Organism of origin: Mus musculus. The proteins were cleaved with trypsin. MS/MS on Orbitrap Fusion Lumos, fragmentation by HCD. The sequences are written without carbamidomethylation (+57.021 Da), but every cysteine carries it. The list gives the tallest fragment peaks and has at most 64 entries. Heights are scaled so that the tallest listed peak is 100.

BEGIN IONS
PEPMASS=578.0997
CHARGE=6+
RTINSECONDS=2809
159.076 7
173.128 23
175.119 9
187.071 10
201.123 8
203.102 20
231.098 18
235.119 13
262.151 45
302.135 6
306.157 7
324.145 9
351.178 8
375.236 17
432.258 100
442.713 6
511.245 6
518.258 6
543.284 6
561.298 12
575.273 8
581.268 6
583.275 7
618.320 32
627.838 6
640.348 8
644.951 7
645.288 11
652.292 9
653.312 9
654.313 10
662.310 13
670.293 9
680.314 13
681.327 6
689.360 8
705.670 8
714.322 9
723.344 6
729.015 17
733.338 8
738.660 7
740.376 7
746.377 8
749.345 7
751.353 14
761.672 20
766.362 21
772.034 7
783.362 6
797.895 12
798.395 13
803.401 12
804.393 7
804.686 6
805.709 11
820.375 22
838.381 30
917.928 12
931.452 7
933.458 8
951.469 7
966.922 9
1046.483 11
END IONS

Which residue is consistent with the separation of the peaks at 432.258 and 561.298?
A residue mass of 129.043, that of glutamate (E), matches the observed gap of 129.040.

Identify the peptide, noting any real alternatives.
APHWTSASLTEAAAHPHS[Phospho]PEMKDQGGAGEGLSR
Chance of being right: 85%
Other contenders: APHWTSASLT[Phospho]EAAAHPHSPEMKDQGGAGEGLSR - 15%
The fragments leave the site open.

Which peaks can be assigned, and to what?
159.076 int(SA) | 173.128 int(SL-CO) | 175.119 y1 | 187.071 int(GE) | 201.123 int(SL) | 203.102 int(TE-CO) | 231.098 int(TE) | 235.119 int(PH) | 262.151 y2 | 302.135 int(TEA) | 306.157 b3 | 324.145 int(HW) | 351.178 int(AAAH) | 375.236 y3 | 432.258 y4 | 511.245 b15+++ | 543.284 y5-H2O | 561.298 y5 | 575.273 b5-H2O | 618.320 y6 | 644.951 b18+++ | 645.288 b18+++ M+1 | 653.312 y13++ | 662.310 b13++ | 680.314 b6 | 689.360 y7 | 714.322 y20+++ | 733.338 b7-H2O | 746.377 y8 | 751.353 b7 | 761.672 y22+++ | 766.362 b15++ | 803.401 y9 | 804.686 y23+++ | 820.375 b8-H2O | 838.381 b8 | 917.928 b18-H3PO4++ | 931.452 y10 | 933.458 b9-H2O | 951.469 b9 | 966.922 b18++ | 1046.483 y11

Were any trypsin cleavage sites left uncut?
1; cleavage was missed after K22.

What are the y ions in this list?
y1, y2, y3, y4, y5, y6, y7, y8, y9, y10, y11, y13, y20, y22 and y23.

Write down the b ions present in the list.
b3, b6, b7, b8, b9, b13, b15 and b18.

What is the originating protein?
Microtubule-associated protein 2 (Map2, P20357), residues 11 to 43.